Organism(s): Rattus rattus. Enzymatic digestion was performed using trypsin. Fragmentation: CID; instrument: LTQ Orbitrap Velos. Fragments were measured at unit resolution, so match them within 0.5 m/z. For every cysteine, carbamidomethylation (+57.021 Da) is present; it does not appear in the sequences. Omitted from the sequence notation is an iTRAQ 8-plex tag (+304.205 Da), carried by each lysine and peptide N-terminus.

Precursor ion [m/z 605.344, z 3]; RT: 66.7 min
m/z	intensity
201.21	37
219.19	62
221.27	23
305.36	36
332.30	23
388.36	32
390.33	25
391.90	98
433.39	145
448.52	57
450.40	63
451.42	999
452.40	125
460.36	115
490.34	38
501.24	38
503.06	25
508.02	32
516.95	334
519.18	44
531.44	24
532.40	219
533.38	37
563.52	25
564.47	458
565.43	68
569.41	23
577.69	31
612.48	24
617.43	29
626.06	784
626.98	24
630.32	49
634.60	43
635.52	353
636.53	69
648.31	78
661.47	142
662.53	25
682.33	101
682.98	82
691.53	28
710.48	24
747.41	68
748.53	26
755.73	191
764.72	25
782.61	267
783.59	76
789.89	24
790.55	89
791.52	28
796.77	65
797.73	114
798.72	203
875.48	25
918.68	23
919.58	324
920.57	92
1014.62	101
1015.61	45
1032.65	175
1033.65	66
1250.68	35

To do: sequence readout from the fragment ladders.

The precursor appears at m/z 605.344 with charge 3+; its neutral mass is 1813.010 Da.

y series | from C-terminus | start H2O + H+ (19.018):
y1 451.42: +432.40 = K(+304.21)
y2 564.47: +113.05 = L/I
y3 635.52: +71.05 = A
y4 782.61: +147.09 = a gap consistent with F, or M(+15.99)
Last y ion to whole peptide (MH+): 1031.41 = unidentified residues

b ladder (N-terminus first), start = proton (1.007):
b1 433.39: +432.38 = Q with the terminal +304.21
b2 532.40: +99.01 = V
b3 661.47: +129.07 = E
b4 790.55: +129.08 = E
b5 919.58: +129.03 = E
b6 1032.65: +113.07 = L/I
b8 1250.68: +218.03 = maybe A + F, or A + M(+15.99), or M + S; order not shown
Subtract the last b ion from the whole peptide (MH+, less water): 545.33 = maybe K(+304.21) + L/I; order not shown

What the steps support is QVEEEL[147.09 Da]ALK; they leave the rest open. L = Leu or Ile.

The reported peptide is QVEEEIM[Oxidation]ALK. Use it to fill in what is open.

The gap of 147.09 is M[Oxidation], calculated 147.035.
The peptide's calculated mass is 1813.012 Da.

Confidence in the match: 0.99
Fragment matches:
y1 +K	451.42
y2 +L	564.47
y3 +A	635.52
y4 +M[Oxidation]	782.61
y4++	391.90
y5++ +I	448.52
y9++	691.53
b1 +Q	433.39
b2 +V	532.40
b3 +E	661.47
b4 +E	790.55
b5 +E	919.58
b5++	460.36
b6 +I	1032.65
b6++	516.95
b8 +M[Oxidation]A	1250.68
b8++	626.06
b6-H2O	1014.62
b6-H2O++	508.02
b9++ or y9-H2O++	682.33
y1 isotope	452.40
b2 isotope	533.38
y2 isotope	565.43
y3 isotope	636.53
b3 isotope	662.53
y4 isotope	783.59
b4 isotope	791.52
b5 isotope	920.57
b6 isotope	1033.65